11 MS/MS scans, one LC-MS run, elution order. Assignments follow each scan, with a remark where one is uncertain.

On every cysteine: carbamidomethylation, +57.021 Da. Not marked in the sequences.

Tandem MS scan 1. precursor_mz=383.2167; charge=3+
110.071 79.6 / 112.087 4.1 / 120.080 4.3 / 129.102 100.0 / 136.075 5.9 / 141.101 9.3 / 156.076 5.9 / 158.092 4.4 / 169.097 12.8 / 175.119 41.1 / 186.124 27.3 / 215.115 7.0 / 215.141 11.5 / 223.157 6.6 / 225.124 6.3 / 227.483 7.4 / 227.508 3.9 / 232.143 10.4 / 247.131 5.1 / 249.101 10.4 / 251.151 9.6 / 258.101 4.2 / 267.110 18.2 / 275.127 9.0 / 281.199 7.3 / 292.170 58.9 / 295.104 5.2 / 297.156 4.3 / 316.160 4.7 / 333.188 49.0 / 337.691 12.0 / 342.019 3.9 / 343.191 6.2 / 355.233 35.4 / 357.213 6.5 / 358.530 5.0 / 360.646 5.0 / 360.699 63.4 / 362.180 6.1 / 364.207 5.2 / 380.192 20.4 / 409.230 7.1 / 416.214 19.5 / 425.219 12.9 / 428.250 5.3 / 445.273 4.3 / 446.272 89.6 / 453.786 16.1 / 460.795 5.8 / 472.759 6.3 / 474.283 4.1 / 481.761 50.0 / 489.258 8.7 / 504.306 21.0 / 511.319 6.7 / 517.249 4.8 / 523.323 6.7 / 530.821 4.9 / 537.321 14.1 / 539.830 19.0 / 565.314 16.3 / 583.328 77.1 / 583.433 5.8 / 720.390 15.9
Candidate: GKLEHHLTGR
Probability correct: 99%
Fragment matches: 110.071 immonium H | 112.087 immonium R-17 | 141.101 b3-18^2 | 158.092 y1-17 | 169.097 b2-17 | 175.119 y1 | 186.124 b2 | 215.115 y2-17 | 215.141 internal LT | 223.157 internal HL-28 | 232.143 y2 | 247.131 internal HH-28 | 251.151 internal HL | 267.110 internal EH | 275.127 internal HH | 281.199 b3-18 | 292.170 y5^2 | 316.160 y3-17 | 333.188 y3 | 360.699 y6^2 | 362.180 internal LEH-18 | 364.207 y9^3 | 380.192 internal LEH | 416.214 y7-18^2 | 425.219 y7^2 | 428.250 b4 | 446.272 y4 | 472.759 y8-18^2 | 481.761 y8^2 | 489.258 internal HHLT | 517.249 internal LEHH | 565.314 b5 | 583.328 y5 | 720.390 y6

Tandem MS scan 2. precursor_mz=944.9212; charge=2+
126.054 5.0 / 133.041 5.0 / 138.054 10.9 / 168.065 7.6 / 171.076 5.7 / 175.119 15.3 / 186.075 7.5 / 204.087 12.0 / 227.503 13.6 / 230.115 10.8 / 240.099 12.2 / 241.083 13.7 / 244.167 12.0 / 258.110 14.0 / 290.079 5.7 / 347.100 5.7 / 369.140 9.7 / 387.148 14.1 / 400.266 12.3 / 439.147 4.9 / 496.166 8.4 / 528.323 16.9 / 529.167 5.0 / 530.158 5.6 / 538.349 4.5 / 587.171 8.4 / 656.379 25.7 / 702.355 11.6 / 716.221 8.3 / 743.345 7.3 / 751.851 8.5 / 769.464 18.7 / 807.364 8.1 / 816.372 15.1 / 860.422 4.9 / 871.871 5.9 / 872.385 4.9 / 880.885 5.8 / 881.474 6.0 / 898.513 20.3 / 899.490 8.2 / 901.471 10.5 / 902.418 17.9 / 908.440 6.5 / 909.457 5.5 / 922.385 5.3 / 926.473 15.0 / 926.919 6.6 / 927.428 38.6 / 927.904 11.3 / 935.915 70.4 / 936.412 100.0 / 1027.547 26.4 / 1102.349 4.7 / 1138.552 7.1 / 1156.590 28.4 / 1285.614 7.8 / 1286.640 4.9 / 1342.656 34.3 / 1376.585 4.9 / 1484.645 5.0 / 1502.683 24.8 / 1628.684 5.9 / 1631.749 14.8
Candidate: QEECGEEEELQQRPK
Probability correct: 99%
Fragment matches: 133.041 immonium C(cam) | 230.115 a2 | 240.099 b2-18 | 241.083 b2-17 | 244.167 y2 | 258.110 b2 | 290.079 internal EC | 347.100 internal ECG | 369.140 b3-18 | 387.148 b3 | 400.266 y3 | 528.323 y4 | 529.167 b4-18 | 530.158 b4-17 | 587.171 b5-17 | 656.379 y5 | 716.221 b6-17 | 743.345 y12-17^2 | 751.851 y12^2 | 769.464 y6 | 807.364 y13-18^2 | 816.372 y13^2 | 871.871 b14^2 | 872.385 y14-17^2 | 880.885 y14^2 | 881.474 y7-17 | 898.513 y7 | 935.915 precursor-18^2 | 936.412 precursor-17^2 | 1027.547 y8 | 1102.349 b9-18 | 1156.590 y9 | 1285.614 y10 | 1342.656 y11 | 1502.683 y12 | 1631.749 y13

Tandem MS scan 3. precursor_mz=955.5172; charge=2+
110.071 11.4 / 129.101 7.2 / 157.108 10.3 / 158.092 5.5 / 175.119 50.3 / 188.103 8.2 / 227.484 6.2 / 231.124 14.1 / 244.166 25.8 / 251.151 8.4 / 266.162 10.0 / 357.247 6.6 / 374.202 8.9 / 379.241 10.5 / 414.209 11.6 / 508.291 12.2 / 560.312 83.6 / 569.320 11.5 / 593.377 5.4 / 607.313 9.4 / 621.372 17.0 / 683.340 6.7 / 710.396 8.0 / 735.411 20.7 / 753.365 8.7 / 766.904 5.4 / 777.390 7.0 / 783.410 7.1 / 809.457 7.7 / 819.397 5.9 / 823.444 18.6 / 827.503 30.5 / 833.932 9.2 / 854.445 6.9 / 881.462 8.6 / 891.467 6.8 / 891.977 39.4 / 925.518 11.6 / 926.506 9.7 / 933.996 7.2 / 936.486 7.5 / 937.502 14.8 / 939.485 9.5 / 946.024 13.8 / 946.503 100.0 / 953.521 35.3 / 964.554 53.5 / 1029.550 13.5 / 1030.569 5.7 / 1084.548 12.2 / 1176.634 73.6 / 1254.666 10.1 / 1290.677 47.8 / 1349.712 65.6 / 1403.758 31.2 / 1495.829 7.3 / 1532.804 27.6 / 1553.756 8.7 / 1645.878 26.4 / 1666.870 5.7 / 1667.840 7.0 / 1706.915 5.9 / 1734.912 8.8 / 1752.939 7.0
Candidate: RQEQIQAVPLADSQAVR isolated at M+1
Probability correct: 90%
Fragment matches: 157.108 y1-18 | 158.092 y1-17 | 175.119 y1 | 414.209 b3 | 560.312 y5 | 783.410 b6 | 854.445 b7 | 925.518 a8 | 936.486 b8-17 | 939.485 y9-17 | 946.024 precursor-18^2 | 946.503 precursor-17^2 | 953.521 b8 | 1254.666 y12 | 1349.712 b12 | 1495.829 y14 | 1706.915 a16 | 1734.912 b16 | 1752.939 y16

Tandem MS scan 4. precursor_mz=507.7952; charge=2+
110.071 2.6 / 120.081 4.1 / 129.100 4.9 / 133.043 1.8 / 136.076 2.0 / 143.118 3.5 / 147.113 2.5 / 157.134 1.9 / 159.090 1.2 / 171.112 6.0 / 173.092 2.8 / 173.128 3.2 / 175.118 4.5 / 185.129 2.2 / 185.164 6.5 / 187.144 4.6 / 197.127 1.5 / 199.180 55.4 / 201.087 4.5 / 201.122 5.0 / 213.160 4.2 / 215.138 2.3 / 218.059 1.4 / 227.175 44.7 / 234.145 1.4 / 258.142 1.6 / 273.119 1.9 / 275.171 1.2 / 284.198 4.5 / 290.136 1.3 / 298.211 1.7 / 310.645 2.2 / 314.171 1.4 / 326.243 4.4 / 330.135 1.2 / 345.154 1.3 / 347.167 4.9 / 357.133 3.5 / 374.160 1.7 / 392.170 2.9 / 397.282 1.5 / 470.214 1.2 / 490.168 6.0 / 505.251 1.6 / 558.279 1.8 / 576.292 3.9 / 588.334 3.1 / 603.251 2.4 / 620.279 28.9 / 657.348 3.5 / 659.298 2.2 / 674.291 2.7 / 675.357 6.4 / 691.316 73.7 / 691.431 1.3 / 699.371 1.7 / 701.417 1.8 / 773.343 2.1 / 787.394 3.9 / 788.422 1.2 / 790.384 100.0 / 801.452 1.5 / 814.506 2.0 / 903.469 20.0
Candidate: AELLALEQK
Probability correct: 90%
Fragment matches: 147.113 y1 | 173.092 a2 | 201.087 b2 | 258.142 y2-17 | 275.171 y2 | 314.171 b3 | 588.334 y5 | 701.417 y6 | 814.506 y7

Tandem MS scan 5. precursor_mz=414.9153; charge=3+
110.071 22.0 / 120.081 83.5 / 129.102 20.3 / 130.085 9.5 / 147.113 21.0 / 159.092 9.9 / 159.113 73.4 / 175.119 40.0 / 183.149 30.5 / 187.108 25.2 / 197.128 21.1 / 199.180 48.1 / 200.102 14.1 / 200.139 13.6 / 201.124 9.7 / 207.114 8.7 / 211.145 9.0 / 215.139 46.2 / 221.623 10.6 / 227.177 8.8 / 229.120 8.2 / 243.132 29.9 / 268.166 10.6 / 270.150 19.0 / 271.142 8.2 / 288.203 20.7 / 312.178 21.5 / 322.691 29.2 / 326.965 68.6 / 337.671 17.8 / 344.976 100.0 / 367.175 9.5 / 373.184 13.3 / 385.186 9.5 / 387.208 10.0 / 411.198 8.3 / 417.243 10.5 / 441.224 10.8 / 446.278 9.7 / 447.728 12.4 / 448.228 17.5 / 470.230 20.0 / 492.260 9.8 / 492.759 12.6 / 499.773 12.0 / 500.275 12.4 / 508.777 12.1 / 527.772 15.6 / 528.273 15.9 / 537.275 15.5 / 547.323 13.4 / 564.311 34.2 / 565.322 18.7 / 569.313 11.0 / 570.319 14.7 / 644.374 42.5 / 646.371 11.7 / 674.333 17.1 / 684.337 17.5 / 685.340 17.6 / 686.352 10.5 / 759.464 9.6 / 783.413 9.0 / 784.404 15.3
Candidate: LLEQIKELEK
Probability correct: 90%
Fragment matches: 129.102 y1-18 | 130.085 y1-17 | 147.113 y1 | 199.180 a2 | 227.177 b2 | 499.773 y8-18^2 | 500.275 y4-18 | 508.777 y8^2 | 565.322 y9^2 | 646.371 y5 | 759.464 y6

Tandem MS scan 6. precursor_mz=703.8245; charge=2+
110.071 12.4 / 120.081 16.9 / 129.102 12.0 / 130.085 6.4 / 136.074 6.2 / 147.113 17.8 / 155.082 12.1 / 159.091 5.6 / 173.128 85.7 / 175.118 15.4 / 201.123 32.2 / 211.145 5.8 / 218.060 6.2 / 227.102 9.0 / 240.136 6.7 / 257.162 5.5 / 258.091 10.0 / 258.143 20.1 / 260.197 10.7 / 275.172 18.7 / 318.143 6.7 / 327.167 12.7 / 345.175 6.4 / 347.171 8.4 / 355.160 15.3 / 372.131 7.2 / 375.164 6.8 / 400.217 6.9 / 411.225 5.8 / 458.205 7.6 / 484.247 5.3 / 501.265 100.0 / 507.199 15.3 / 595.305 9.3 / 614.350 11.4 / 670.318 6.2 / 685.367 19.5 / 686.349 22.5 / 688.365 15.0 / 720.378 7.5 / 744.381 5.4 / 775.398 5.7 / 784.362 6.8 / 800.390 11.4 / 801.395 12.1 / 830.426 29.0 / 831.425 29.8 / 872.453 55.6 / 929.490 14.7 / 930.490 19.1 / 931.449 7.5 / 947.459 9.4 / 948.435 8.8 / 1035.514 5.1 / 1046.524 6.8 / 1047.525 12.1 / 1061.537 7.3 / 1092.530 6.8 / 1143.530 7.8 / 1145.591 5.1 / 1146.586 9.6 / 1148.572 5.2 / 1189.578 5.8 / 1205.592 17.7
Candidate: CGPGYPSPLEAMK
Probability correct: 99%
Fragment matches: 129.102 y1-18 | 130.085 y1-17 | 136.074 immonium Y | 147.113 y1 | 218.060 b2 | 372.131 b4 | 595.305 y11^2 | 688.365 y6 | 775.398 y7 | 872.453 y8 | 1035.514 y9 | 1092.530 y10 | 1189.578 y11

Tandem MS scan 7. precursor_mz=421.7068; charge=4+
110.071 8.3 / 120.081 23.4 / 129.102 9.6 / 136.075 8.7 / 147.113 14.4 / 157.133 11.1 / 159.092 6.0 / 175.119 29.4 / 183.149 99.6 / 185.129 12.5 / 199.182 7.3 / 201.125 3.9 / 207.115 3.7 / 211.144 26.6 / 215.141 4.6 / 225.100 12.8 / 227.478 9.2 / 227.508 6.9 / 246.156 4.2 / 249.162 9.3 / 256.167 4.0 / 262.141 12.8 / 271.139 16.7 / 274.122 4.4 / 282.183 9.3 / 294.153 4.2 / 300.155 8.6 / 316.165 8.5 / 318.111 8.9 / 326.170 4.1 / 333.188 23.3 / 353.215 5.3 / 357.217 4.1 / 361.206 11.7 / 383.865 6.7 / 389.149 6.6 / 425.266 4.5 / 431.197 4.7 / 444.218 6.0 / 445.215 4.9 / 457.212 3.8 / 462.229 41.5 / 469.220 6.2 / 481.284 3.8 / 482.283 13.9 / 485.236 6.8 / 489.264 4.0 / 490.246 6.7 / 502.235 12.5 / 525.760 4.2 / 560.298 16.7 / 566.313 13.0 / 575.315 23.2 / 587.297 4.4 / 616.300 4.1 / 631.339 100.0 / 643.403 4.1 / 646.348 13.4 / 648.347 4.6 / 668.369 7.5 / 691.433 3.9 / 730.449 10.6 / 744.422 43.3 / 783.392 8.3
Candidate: SHPFFEGVDWGHIR
Probability correct: 99%
Fragment matches: 110.071 immonium H | 120.081 immonium F | 159.092 immonium W | 175.119 y1 | 225.100 b2 | 294.153 a3 | 326.170 y5-17^2 | 425.266 y3 | 469.220 b4 | 482.283 y4 | 525.760 y9-18^2 | 668.369 y5 | 783.392 y6

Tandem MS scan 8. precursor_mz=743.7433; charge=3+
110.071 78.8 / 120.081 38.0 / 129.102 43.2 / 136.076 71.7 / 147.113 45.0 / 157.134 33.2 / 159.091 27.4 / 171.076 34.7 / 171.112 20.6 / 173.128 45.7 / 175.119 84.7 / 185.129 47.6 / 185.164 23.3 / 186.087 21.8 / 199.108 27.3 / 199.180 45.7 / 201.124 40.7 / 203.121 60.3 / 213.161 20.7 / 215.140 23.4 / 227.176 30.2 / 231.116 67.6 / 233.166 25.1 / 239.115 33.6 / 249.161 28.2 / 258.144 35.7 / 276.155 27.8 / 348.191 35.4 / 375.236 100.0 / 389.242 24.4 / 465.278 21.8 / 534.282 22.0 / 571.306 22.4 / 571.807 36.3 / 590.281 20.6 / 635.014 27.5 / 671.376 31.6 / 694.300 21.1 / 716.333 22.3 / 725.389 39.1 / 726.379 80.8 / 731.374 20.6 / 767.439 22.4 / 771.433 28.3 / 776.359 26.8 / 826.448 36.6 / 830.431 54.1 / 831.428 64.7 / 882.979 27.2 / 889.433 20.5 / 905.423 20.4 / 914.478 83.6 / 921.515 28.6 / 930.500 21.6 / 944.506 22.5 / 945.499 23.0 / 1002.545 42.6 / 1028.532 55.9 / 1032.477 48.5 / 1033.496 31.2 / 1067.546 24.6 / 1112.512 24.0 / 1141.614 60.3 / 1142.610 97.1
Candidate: LLTHITLELQHYHQLLEK
Probability correct: 90%
Fragment matches: 110.071 immonium H | 129.102 y1-18 | 136.076 immonium Y | 147.113 y1 | 199.180 a2 | 227.176 b2 | 258.144 y2-18 | 276.155 y2 | 389.242 y3 | 465.278 b4 | 534.282 y8^2 | 767.439 y6 | 826.448 y13^2 | 882.979 y14^2 | 930.500 y7 | 1067.546 y8

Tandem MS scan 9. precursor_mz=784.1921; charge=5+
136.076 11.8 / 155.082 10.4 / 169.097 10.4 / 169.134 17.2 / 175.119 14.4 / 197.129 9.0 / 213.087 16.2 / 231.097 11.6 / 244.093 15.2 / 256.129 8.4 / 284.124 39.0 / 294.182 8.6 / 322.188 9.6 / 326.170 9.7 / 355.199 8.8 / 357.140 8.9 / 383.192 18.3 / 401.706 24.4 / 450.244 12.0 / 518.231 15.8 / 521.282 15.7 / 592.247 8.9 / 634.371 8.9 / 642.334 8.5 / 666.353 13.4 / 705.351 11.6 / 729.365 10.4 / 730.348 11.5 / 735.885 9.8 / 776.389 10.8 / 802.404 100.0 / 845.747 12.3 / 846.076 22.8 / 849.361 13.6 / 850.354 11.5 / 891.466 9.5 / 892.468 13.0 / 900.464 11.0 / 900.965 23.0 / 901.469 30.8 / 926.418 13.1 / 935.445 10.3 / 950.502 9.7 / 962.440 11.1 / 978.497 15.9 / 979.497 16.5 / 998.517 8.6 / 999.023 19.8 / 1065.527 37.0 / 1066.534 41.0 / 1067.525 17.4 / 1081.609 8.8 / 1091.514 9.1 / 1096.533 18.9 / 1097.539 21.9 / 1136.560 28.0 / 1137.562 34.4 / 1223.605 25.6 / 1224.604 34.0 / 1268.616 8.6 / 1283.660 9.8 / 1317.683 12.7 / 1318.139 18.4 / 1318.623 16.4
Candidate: RGGSPGAEHGEPDVLKDELQLYEGVPGEVVPSGESGLR
Probability correct: 60%
Fragment matches: 136.076 immonium Y | 175.119 y1 | 284.124 internal GEP | 383.192 internal EGVP | 401.706 y8^2 | 518.231 b11^2 | 642.334 y13^2 | 705.351 y7 | 729.365 b21^3 | 730.348 b15^2 | 776.389 y16-17^2 | 802.404 y8 | 845.747 b24^3 | 846.076 b24^3 13C | 901.469 y9 | 978.497 y19-17^2 | 1283.660 y13

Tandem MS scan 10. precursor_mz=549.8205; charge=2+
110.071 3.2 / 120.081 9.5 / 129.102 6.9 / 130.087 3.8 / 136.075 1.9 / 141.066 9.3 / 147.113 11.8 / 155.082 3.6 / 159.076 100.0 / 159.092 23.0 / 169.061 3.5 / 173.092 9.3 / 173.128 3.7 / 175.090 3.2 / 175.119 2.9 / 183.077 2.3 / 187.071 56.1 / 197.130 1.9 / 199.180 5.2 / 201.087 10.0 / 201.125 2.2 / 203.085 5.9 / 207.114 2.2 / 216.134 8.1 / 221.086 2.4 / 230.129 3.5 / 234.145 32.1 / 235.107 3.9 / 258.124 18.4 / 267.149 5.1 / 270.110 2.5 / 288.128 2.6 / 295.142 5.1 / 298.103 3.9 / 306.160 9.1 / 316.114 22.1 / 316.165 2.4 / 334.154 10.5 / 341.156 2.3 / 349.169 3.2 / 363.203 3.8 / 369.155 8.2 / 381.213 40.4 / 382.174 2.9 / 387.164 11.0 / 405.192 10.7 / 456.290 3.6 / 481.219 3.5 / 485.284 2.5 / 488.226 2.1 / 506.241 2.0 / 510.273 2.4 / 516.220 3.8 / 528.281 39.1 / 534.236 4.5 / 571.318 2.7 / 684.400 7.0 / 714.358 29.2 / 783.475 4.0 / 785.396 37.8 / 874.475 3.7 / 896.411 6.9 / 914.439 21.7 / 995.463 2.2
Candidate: MALVLDALPR
Probability correct: 90%
Fragment matches: 175.090 a2 | 175.119 y1 | 203.085 b2 | 316.165 b3 | 456.290 y4 | 571.318 y5 | 684.400 y6 | 783.475 y7
Likely co-fragmented peptide: DAEAWFFSK, 2+, precursor 550.75. Ions: 147.113 y1 | 187.071 b2 | 234.145 y2 | 316.114 b3 | 381.213 y3 | 528.281 y4 | 714.358 y5 | 785.396 y6 | 914.439 y7

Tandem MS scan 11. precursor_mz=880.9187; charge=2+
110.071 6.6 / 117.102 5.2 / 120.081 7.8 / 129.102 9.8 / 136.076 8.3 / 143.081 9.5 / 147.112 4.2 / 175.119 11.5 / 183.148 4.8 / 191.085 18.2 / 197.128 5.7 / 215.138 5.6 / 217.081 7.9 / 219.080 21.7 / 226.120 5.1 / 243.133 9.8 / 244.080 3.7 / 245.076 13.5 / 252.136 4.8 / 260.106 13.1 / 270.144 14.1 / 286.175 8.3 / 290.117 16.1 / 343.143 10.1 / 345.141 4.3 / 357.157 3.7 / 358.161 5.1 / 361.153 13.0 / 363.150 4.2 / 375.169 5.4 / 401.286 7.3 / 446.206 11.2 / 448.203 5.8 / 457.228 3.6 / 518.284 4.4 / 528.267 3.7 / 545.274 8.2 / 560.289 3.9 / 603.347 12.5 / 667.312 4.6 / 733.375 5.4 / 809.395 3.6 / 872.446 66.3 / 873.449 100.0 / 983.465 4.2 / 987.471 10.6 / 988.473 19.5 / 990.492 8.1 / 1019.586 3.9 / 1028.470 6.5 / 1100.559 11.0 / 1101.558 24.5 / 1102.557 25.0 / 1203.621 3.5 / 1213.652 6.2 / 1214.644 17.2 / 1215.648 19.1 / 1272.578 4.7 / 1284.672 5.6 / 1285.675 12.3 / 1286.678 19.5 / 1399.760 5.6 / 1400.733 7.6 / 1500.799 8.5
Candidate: KNYFSELTMELEEK
Probability correct: 60%
Competing matches: SMAASGNLGHTPFIDEL isolated at M+1, probability 20%
Fragment matches (top candidate): 120.081 immonium F | 129.102 y1-18 | 136.076 immonium Y | 147.112 y1 | 226.120 b2-17 | 518.284 y4 | 983.465 b8

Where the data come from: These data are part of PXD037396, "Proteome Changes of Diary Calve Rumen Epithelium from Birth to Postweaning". Sample source (organism): Bos taurus. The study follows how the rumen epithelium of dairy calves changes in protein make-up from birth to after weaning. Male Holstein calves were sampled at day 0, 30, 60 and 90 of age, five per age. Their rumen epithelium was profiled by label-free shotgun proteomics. Sample details: strain: Holstein; material: rumen epithelium. Enzyme used for proteolysis: trypsin. Peptides were fragmented with HCD and the spectra were recorded on Q Exactive HF.